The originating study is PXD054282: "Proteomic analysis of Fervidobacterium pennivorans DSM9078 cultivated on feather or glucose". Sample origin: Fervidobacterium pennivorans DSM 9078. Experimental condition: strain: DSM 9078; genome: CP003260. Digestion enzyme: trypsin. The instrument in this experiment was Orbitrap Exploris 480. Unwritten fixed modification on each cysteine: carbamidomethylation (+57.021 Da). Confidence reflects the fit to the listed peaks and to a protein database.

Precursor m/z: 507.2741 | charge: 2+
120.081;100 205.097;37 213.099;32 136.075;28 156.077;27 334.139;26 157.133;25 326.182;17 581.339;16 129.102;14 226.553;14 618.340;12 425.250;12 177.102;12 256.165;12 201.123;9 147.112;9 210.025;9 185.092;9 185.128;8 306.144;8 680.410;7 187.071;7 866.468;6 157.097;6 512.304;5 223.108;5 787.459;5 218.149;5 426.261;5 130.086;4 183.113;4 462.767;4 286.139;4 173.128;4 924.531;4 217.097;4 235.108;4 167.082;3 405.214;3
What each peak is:
156.08  y1
213.10  y2
326.18  y3
425.25  y4
581.34  y6
680.41  y7
866.47  y9
205.10  b2
334.14  b3
177.10  a2
306.14  a3
129.10  int VG-28
157.10  int VG
187.07  int GE
256.17  int VGV
286.14  int GEV
120.08  immonium F
Peptide call: FGEVGVVIGH - near certain
Mods: none | Formula: C47H72N12O13 | Precursor mass error: -0.5 ppm | Matched intensity: 65% | Bond coverage: 8 of 9 | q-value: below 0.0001 | Source protein: Bifunctional protein GlmU (glmU, H9UBV2) | Organism: Fervidobacterium pennivorans | Neutral mass: 1012.534 Da | Peptide ends: one end was not made by the enzyme | Residues the ladder does not order: G5-V6